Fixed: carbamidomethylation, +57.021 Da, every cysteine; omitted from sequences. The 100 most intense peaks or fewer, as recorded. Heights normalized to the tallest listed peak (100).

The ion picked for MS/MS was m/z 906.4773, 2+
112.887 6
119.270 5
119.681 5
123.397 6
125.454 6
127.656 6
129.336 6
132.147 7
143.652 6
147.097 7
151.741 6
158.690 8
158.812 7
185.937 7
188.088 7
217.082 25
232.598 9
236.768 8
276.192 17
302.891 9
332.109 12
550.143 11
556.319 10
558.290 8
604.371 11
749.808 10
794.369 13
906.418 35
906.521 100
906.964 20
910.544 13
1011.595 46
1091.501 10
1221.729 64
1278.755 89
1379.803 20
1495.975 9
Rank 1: SEDTTGPITGLALTSVNK(+8)
Est. probability: 90%
Mods: a heavy SILAC label on K18 | Chemical formula: C70[13C]6H130N18[15N]2O30 | Share of listed intensity explained: 43% | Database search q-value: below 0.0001 | Species: Homo sapiens | Measured neutral mass: 1810.940 Da
Annotated peaks:
1278.755	y13
1221.729	y12
1011.595	y10
217.082	b2
1379.803	y14
910.544	y9
332.109	b3
556.319	y5

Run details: The sample was obtained from Homo sapiens. Recorded for this sample: strain: Jurkat T cells with heavy-labelled Raji B cells; material: PD-1-OST affinity-purified complexes from cell lysate; extract: Strep-Tactin affinity purification. The digest was prepared with trypsin. MS/MS acquired on Orbitrap Fusion Lumos. The software merged each recognised isotope cluster into one peak at charge 1.